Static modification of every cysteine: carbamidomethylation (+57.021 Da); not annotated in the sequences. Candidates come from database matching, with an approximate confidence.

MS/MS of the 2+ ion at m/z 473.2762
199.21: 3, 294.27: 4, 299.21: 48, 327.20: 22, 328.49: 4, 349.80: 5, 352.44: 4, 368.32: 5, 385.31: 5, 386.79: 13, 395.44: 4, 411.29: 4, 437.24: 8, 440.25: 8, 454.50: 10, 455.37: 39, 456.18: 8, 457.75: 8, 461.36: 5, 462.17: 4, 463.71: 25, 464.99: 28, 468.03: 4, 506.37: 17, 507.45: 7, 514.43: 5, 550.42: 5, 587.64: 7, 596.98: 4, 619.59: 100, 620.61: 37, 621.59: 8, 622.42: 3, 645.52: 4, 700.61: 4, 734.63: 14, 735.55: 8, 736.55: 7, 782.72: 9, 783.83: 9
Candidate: YYILVFK [high]
Modified residues: none
Molecular formula: C50H72N8O10
Theoretical neutral mass: 944.5371 Da
Error: +0.7 ppm
Matched intensity: 48%
Bonds covered: 4 of 6
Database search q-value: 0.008
Source protein: Uncharacterized protein PEBP3-1 (PEBP3-1, D8QU61)
Residues: 153-159
Neutral mass: 944.538 Da
Stretches of unproven order: L4-V5, F6-K7
Matched peaks:
199.21: 3 = ?, 294.27: 4 = y2, 299.21: 48 = a2, 327.20: 22 = b2, 328.49: 4 = ?, 349.80: 5 = ?, 352.44: 4 = ?, 368.32: 5 = ?, 385.31: 5 = ?, 386.79: 13 = ?, 395.44: 4 = ?, 411.29: 4 = ?, 437.24: 8 = ?, 440.25: 8 = b3, 454.50: 10 = ?, 455.37: 39 = ?, 456.18: 8 = ?, 457.75: 8 = ?, 461.36: 5 = ?, 462.17: 4 = ?, 463.71: 25 = ?, 464.99: 28 = ?, 468.03: 4 = ?, 506.37: 17 = y4, 507.45: 7 = y4 isotope, 514.43: 5 = ?, 550.42: 5 = ?, 587.64: 7 = ?, 596.98: 4 = ?, 619.59: 100 = y5, 620.61: 37 = y5 isotope, 621.59: 8 = ?, 622.42: 3 = ?, 645.52: 4 = ?, 700.61: 4 = ?, 734.63: 14 = ?, 735.55: 8 = ?, 736.55: 7 = ?, 782.72: 9 = y6, 783.83: 9 = ?

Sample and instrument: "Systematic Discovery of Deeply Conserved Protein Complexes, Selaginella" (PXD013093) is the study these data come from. Origin (species): Selaginella moellendorffii. Enzyme: trypsin. The experiment used Orbitrap Fusion Lumos as its mass spectrometer. Fragments were measured at unit resolution, so match them within 0.5 m/z.